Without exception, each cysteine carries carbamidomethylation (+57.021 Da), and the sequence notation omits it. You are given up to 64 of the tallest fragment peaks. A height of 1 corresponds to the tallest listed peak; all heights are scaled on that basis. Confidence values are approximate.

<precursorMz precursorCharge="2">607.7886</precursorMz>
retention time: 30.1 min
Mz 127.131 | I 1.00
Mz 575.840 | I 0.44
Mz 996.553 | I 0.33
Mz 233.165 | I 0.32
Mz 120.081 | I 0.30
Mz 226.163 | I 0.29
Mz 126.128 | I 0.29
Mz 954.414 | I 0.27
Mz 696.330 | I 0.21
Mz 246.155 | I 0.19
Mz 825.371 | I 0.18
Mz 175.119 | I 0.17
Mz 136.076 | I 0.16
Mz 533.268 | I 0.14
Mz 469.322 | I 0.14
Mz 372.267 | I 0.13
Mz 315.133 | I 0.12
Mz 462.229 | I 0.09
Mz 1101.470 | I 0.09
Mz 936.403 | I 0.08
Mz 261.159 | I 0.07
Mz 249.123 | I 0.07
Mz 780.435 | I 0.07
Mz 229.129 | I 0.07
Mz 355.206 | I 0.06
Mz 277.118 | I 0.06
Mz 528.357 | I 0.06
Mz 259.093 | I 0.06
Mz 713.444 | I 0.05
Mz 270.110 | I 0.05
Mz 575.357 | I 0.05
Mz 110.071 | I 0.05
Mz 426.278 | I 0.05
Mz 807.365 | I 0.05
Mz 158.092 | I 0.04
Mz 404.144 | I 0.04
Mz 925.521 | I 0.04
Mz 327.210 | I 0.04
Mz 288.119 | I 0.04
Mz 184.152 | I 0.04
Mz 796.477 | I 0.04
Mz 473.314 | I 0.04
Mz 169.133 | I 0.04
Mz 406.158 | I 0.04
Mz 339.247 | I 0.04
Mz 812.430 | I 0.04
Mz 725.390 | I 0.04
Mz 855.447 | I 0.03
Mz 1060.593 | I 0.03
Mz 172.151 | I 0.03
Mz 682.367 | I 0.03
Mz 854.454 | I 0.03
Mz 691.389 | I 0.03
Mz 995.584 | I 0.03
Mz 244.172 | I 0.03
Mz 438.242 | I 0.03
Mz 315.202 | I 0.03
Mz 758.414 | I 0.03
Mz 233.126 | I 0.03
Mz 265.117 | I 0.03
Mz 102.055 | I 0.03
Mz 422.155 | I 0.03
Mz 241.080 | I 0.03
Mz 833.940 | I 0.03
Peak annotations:
- 233.165: a(2)
- 120.081: imm(F)
- 954.414: y(8)
- 696.330: y(6)
- 246.155: y(2)
- 825.371: y(7)
- 175.119: y(1)
- 136.076: imm(Y)
- 533.268: y(5)
- 462.229: y(4)
- 936.403: y(8)-H2O
- 261.159: b(2)
- 229.129: y(2)-NH3
- 270.110: internal-ASE-H2O
- 807.365: y(7)-H2O
- 158.092: y(1)-NH3
- 404.144: internal-EEY-H2O
- 288.119: internal-ASE
- 406.158: internal-FEE
- 102.055: imm(E)
- 422.155: internal-EEY
Candidate: LFEEYASEAR, 99%
Explained intensity: 38% | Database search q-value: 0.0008 | Residues whose order the peaks leave open: L1-F2, S7-E8

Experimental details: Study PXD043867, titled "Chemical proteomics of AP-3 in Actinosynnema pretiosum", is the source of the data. The origin of the sample is Actinosynnema pretiosum. Sample conditions: strain: ATCC 31280; material: mycelium cell lysate; genotype: wild type; extract: photoaffinity probe pull-down, streptavidin enrichment; tmt mix: dead-YNE control probe (126) and QG-YNE AP-3 probe (127). The protein sample was treated with trypsin for digestion. Run on Orbitrap Fusion Lumos, fragmented with HCD.